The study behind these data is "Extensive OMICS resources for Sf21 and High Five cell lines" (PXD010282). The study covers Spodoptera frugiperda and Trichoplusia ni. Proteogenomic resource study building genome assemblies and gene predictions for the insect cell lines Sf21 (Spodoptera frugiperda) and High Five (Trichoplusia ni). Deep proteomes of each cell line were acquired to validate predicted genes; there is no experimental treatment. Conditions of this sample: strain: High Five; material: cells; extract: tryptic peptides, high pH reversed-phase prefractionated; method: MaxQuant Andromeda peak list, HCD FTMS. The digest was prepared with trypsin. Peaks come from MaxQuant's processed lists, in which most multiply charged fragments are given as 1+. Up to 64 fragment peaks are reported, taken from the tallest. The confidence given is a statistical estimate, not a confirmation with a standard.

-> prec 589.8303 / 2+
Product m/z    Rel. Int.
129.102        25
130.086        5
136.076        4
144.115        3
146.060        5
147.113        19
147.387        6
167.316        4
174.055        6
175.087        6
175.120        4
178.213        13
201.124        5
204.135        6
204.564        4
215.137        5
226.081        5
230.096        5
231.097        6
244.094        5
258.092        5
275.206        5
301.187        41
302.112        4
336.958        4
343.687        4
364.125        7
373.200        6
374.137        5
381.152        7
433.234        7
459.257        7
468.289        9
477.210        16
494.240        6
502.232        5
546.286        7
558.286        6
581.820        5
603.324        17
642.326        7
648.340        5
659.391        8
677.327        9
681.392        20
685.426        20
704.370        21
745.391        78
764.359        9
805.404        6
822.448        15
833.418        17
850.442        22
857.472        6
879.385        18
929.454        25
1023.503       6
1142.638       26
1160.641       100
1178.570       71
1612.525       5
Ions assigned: 129.102 is y1-H2O, 130.086 is y1-NH3, 147.113 is y1, 204.135 is y2, 226.081 is b2-H2O, 244.094 is b2, 301.187 is y3, 364.125 is b3-NH3, 381.152 is b3, 459.257 is y5, 468.289 is y9++, 477.210 is b4-NH3, 494.240 is b4, 685.426 is y7
Sequence: QDHIIIGTPGK
Reliability: 0.99
Modifications: none | Mass error: +0.4 ppm | Share of listed intensity explained: 22% | Backbone bonds with an ion: 7 of 10 | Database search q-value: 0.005 | Protein match: RNA helicase (LOC113508311, A0A7E5X1L6) | Location: 197-207 | Species: Trichoplusia ni | Cleavage: one end was not made by the enzyme | Order not shown by the fragments: Q1-D2, G7-T8